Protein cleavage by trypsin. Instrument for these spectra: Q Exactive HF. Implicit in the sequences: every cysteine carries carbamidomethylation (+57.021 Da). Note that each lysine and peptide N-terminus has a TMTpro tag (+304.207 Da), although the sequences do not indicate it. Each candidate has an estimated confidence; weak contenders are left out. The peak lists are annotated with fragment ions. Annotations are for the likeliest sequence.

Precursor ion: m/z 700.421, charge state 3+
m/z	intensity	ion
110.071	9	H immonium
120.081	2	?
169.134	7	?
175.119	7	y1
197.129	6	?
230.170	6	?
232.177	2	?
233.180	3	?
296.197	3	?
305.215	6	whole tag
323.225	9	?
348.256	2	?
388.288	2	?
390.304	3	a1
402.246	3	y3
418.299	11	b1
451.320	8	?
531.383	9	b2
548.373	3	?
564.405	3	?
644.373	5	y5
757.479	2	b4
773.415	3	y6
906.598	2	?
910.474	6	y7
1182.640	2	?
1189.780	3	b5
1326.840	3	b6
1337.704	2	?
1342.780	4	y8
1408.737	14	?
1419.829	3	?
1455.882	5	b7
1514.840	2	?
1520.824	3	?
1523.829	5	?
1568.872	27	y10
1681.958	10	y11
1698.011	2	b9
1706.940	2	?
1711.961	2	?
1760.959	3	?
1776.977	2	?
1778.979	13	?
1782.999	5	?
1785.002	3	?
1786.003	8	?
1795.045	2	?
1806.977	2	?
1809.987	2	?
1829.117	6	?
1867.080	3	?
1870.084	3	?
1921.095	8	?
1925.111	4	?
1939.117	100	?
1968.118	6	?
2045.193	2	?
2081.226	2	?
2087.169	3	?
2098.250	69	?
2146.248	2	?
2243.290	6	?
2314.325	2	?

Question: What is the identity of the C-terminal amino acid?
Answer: That is arginine (R).

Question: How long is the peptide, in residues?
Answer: The peptide has 12 residues.

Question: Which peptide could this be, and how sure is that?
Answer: LLPEKHEIENLR - high